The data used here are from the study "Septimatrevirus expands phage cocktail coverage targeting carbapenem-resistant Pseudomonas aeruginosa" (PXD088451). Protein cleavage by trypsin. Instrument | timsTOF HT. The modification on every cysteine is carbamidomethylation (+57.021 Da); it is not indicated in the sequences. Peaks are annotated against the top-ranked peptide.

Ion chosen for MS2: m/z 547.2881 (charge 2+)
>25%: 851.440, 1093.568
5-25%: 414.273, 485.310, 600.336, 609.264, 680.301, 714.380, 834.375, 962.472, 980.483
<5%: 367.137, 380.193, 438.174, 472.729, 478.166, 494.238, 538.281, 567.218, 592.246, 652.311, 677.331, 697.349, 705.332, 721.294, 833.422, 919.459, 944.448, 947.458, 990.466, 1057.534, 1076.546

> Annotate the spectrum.
- y4, 414.273
- y5, 485.310
- y6, 600.336
- y7, 714.380
- y8, 851.440
- y9, 980.483
- b3, 380.193
- b4, 494.238
- b5, 609.264
- b6, 680.301
- b8, 834.375
- b9, 947.458
- y7-NH3, 697.349
- y8-H2O, 833.422
- y9-H2O, 962.472
- a6, 652.311
- prec-H2O 2+, 538.281
- prec, 1093.568
- internal-HND, 367.137
- internal-HNDA, 438.174

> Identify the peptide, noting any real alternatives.
#1 IEHNDAPGLK [99%]

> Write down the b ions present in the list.
b3, b4, b5, b6, b8 and b9.

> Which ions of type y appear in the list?
y4, y5, y6, y7, y8 and y9.